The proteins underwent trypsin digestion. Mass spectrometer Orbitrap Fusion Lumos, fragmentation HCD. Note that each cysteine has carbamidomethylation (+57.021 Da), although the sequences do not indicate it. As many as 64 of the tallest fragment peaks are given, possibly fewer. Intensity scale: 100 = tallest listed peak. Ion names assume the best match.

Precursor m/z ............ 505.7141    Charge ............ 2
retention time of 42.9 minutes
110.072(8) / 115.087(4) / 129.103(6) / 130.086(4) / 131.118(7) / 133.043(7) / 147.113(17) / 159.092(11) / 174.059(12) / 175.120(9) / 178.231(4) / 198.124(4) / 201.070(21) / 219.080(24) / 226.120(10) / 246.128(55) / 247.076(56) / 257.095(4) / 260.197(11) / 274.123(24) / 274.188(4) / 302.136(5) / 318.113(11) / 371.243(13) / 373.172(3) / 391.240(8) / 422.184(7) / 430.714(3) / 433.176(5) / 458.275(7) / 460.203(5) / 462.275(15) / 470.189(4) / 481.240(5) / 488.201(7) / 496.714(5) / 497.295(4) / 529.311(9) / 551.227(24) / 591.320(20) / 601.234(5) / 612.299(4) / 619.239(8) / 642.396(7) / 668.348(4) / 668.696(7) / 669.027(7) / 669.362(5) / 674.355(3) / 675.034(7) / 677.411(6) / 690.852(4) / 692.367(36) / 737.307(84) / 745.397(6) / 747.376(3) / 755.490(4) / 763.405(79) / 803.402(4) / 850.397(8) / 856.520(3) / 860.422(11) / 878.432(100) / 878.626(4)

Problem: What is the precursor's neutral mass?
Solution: 1009.414 Da = 2 × (m/z − 1.00728).

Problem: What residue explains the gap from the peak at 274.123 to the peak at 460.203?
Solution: With a residue mass of 186.079, tryptophan (W) matches the gap of 186.080.

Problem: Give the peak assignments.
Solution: 175.120 [y1 +R] | 422.184 [y3 +CS] | 551.227 [y4 +E] | 737.307 [y5 +W] | 850.397 [y6 +L] | 274.123 [b2 +CL] | 460.203 [b3 +W] | 133.043 [a1] | 246.128 [a2] | 496.714 [precursor-H2O^2+] | 159.092 [immonium W]

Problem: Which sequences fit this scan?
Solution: CLWECSR
Assignment confidence: 99%
Close rivals: none
Likely interfering peptide: MDATEAMIK [z=2] - 147.113 [y1] | 247.076 [b2] | 260.197 [y2] | 318.113 [b3] | 391.240 [y3] | 462.275 [y4] | 591.320 [y5] | 619.239 [b6] | 692.367 [y6] | 763.405 [y7] | 878.432 [y8]